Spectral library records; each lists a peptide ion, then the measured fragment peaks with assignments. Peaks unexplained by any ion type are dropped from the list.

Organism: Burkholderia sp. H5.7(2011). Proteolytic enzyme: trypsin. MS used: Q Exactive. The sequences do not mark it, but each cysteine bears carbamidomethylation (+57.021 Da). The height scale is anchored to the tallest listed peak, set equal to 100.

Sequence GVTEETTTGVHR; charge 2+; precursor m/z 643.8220
771.408=100 = y7
900.454=79 = y8
129.102=70 = a2
670.362=47 = y6
240.134=39 = b3-H2O
569.313=36 = y5
1029.497=35 = y9
1130.538=34 = y10
231.098=33 = int. TE
157.097=30 = b2
175.119=28 = y1
468.267=28 = y4
258.145=25 = b3
565.774=20 = y10++
975.456=19 = b10
360.141=14 = int. TEE
203.103=11 = int. TT
312.179=10 = y2
Estimated confidence: 99%

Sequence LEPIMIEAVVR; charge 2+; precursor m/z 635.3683
817.461=100 = y7
183.149=58 = int. PI-CO
1027.598=47 = y9
686.422=39 = y6
211.144=36 = int. PI
215.139=29 = a2
573.336=26 = y5
930.541=21 = y8
514.303=20 = y9++
175.119=16 = y1
243.134=14 = b2
342.184=13 = int. PIM
444.294=12 = y4
102.055=6 = immonium E
Estimated confidence: 99%